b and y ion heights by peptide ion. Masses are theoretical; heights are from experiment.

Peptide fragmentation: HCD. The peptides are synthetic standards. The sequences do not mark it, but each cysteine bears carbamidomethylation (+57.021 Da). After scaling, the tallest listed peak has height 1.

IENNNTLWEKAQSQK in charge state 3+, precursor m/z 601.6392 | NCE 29
147.113 = 0.090 y1; 243.134 = 0.330 b2
275.171 = 0.030 y2; 345.201 = 0.010 y6^2
357.177 = 0.020 b3; 362.203 = 0.090 y3
409.722 = 0.020 y7^2; 490.262 = 0.060 y4
502.762 = 0.100 y8^2; 559.304 = 0.060 y9^2
561.299 = 0.130 y5; 609.828 = 0.070 y10^2
666.849 = 0.120 y11^2; 686.310 = 0.020 b6
689.394 = 0.100 y6; 723.870 = 0.190 y12^2
780.892 = 1.000 y13^2; 818.437 = 0.120 y7
828.902 = 0.020 b14^2; 845.413 = 0.630 y14^2
1004.516 = 0.180 y8; 1117.600 = 0.070 y9
1218.648 = 0.040 y10; 1332.691 = 0.020 y11

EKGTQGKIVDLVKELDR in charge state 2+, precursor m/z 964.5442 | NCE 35
175.119 = 0.900 y1; 258.145 = 0.090 b2
290.146 = 0.110 y2; 315.166 = 0.220 b3
403.230 = 0.400 y3; 416.214 = 0.080 b4
532.273 = 0.290 y4; 544.273 = 0.070 b5
585.330 = 0.130 b11^2; 600.353 = 0.080 y10^2
601.294 = 0.030 b6; 660.367 = 0.400 y5
664.401 = 0.050 y11^2; 692.912 = 0.080 y12^2
729.389 = 0.220 b7; 756.941 = 0.060 y13^2
759.436 = 0.290 y6; 807.465 = 0.150 y14^2
835.975 = 0.350 y15^2; 842.473 = 0.130 b8
872.520 = 0.920 y7; 877.488 = 0.020 b16^2
900.023 = 0.250 y16^2; 941.541 = 0.080 b9
987.547 = 0.600 y8; 1056.568 = 0.120 b10
1086.615 = 1.000 y9; 1169.652 = 0.030 b11
1199.699 = 0.990 y10; 1268.721 = 0.070 b12
1327.794 = 0.240 y11; 1384.816 = 0.710 y12
1512.874 = 0.160 y13; 1613.922 = 0.040 y14
1670.944 = 0.100 y15; 1753.969 = 0.060 b16

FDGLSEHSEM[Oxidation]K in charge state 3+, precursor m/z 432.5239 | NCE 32
147.113 = 1.000 y1; 263.103 = 0.626 b2
294.148 = 0.725 y2; 320.124 = 0.176 b3
324.145 = 0.396 y5^2; 432.182 = 0.451 y7^2
433.208 = 0.494 b4; 488.724 = 0.253 y8^2
510.223 = 0.725 y4; 517.235 = 0.923 y9^2
574.748 = 0.516 y10^2; 647.282 = 0.736 y5
776.324 = 0.242 y6; 863.356 = 0.901 y7

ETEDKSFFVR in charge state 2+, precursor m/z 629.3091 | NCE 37
175.119 = 0.350 y1; 231.098 = 0.090 b2
274.187 = 0.090 y2; 392.229 = 0.050 y6^2
421.256 = 0.190 y3; 449.743 = 0.040 y7^2
514.264 = 0.030 y8^2; 564.788 = 0.070 y9^2
568.324 = 0.340 y4; 655.356 = 1.000 y5
783.451 = 0.420 y6; 898.478 = 0.440 y7
1027.521 = 0.250 y8; 1128.568 = 0.030 y9

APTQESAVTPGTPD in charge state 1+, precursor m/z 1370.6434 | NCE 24
486.219 = 0.110 y5; 527.246 = 0.030 b5
587.267 = 0.180 y6; 614.278 = 0.040 b6
685.315 = 0.110 b7; 784.384 = 0.500 b8
885.431 = 1.000 b9; 1039.505 = 0.070 b11
1140.553 = 0.640 b12

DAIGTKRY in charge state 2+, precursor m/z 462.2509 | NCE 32
182.081 = 0.020 y1; 187.071 = 0.150 b2
284.166 = 0.010 y4^2; 300.155 = 0.020 b3
312.677 = 0.100 y5^2; 338.182 = 0.030 y2
369.219 = 0.210 y6^2; 371.714 = 0.020 b7^2
404.737 = 0.080 y7^2; 466.277 = 0.050 y3
567.325 = 0.100 y4; 624.346 = 1.000 y5
737.430 = 0.220 y6

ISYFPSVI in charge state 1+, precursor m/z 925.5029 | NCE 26
201.123 = 0.010 b2; 231.170 = 0.050 y2
318.202 = 0.020 y3; 364.187 = 0.140 b3
415.255 = 1.000 y4; 511.255 = 0.090 b4
562.324 = 0.180 y5; 608.308 = 0.030 b5
695.340 = 0.030 b6; 725.387 = 0.020 y6
794.408 = 0.110 b7

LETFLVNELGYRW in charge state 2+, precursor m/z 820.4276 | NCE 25
205.097 = 0.110 y1; 243.134 = 0.490 b2
344.182 = 0.330 b3; 361.198 = 0.160 y2
491.250 = 0.230 b4; 524.262 = 0.130 y3
575.306 = 0.040 y9^2; 581.283 = 0.600 y4
604.334 = 0.220 b5; 648.840 = 0.030 y10^2
694.367 = 0.320 y5; 699.364 = 0.090 y11^2
703.403 = 0.140 b6; 718.383 = 0.110 b12^2
817.445 = 0.040 b7; 823.410 = 0.210 y6
937.453 = 1.000 y7; 946.488 = 0.060 b8
1036.521 = 0.900 y8; 1059.572 = 0.040 b9
1116.594 = 0.010 b10; 1149.605 = 0.450 y9
1279.657 = 0.020 b11; 1296.674 = 0.190 y10
1397.721 = 0.240 y11; 1435.758 = 0.030 b12
1526.764 = 0.010 y12

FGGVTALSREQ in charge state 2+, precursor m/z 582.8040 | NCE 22
147.076 = 0.080 y1; 205.097 = 0.060 b2
262.119 = 0.150 b3; 276.119 = 0.030 y2
361.187 = 0.290 b4; 402.714 = 0.030 y7^2
432.220 = 0.110 y3; 452.248 = 0.010 y8^2
462.235 = 0.110 b5; 480.759 = 0.030 y9^2
509.270 = 0.020 y10^2; 509.769 = 0.040 b10^2
519.252 = 0.380 y4; 533.272 = 0.150 b6
632.336 = 0.430 y5; 646.356 = 0.120 b7
703.373 = 0.380 y6; 733.388 = 0.030 b8
804.421 = 1.000 y7; 889.489 = 0.080 b9
903.489 = 0.040 y8; 960.511 = 0.090 y9
1017.532 = 0.070 y10; 1018.532 = 0.130 b10

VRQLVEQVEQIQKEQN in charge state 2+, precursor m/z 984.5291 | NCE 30
261.119 = 0.091 y2; 518.257 = 0.545 y4
541.304 = 0.182 b9^2; 596.388 = 0.364 b5
605.333 = 0.182 b10^2; 646.315 = 0.273 y5
661.875 = 0.091 b11^2; 725.430 = 0.273 b6
759.400 = 0.091 y6; 853.489 = 0.273 b7
854.473 = 1.000 b14^2; 918.502 = 0.727 b15^2
952.557 = 0.455 b8; 1081.600 = 0.455 b9
1209.659 = 0.545 b10; 1322.743 = 0.727 b11
1450.801 = 0.727 b12

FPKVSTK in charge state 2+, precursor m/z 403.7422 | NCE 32
147.113 = 0.140 y1; 245.128 = 0.080 b2
248.160 = 0.070 y2; 281.682 = 0.030 y5^2
330.208 = 1.000 y6^2; 335.193 = 0.260 y3
373.223 = 0.030 b3; 434.261 = 0.400 y4
472.292 = 0.040 b4; 562.356 = 0.400 y5
659.409 = 0.560 y6

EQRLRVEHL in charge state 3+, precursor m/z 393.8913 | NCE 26
132.102 = 0.180 y1; 269.161 = 0.030 y2
342.201 = 0.030 b5^2; 383.732 = 0.030 y6^2
391.735 = 0.040 b6^2; 456.257 = 0.530 b7^2
497.272 = 0.010 y4; 524.786 = 1.000 b8^2
911.506 = 0.020 b7

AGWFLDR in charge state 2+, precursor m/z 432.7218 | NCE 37
129.066 = 0.070 b2; 175.119 = 0.570 y1
290.146 = 0.150 y2; 315.145 = 0.050 b3
403.230 = 0.400 y3; 550.298 = 1.000 y4
736.378 = 0.090 y5; 793.399 = 0.130 y6